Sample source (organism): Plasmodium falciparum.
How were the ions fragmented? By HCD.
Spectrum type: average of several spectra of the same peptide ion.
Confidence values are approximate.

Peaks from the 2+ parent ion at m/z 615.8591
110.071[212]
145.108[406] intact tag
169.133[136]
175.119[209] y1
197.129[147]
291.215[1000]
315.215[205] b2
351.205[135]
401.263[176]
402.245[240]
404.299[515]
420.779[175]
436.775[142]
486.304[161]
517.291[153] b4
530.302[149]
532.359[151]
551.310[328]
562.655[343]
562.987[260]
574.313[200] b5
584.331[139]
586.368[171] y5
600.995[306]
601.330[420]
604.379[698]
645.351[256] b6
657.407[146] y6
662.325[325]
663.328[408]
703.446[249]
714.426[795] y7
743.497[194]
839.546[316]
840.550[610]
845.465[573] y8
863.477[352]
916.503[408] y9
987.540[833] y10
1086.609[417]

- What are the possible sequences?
  [iTRAQ4plex]-VAAMGALQGLR (confidence 99%)